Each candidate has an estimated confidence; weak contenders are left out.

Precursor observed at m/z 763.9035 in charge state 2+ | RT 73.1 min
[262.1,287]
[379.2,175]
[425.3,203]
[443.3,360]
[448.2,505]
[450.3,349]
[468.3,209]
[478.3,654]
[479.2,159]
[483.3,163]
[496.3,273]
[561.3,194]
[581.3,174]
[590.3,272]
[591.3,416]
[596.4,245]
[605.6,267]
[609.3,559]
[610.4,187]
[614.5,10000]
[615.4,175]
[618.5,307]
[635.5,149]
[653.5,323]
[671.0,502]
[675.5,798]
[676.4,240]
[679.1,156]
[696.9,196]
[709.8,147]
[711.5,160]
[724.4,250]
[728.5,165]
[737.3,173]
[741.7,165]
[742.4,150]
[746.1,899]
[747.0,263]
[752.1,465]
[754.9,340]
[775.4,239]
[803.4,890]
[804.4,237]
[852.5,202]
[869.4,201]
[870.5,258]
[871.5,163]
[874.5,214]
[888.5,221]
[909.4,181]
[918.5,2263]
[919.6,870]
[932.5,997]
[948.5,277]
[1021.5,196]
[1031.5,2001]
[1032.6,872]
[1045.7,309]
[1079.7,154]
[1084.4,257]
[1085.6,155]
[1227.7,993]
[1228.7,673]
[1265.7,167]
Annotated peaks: y2 +SR = 262.1 | y3 +W = 448.2 | y4 +L = 561.3 | y5 +G = 618.5 | y6 +G = 675.5 | y7 +Q = 803.4 | y8 +D = 918.5 | y9 +I = 1031.5 | y11 +PV = 1227.7 | y11^2 = 614.5 | y12^2 +L = 671.0 | b5 = 496.3 | b6 +I = 609.3 | b7 +D = 724.4 | b8 +Q = 852.5 | b12 = 1265.7 | b5-H2O = 478.3 | b6-H2O = 591.3 | b10-H2O = 948.5 | a5 = 468.3 | prec-H2O^2 = 754.9 | b6 iso1 = 610.4 | y6 iso1 = 676.4 | y7 iso1 = 804.4 | y8 iso1 = 919.6 | y9 iso1 = 1032.6 | y11 iso1 = 1228.7
Proposed peptide: Q[+0.9840]GLPVIDQGGLWSR
Probability correct: 99%
Other contenders: none found
Molecular formula: C68H107N19O21
Explained intensity: 73%
Backbone bonds with an ion: 10 of 13
Neutral mass: 1525.792 Da
Residues the ladder does not order: Q1-G2, P4-V5, S13-R14

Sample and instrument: Peptides were produced with trypsin as the protease. Mass spectrometer LTQ Orbitrap Elite, fragmentation CID. Fragment m/z values are accurate only to about 0.5.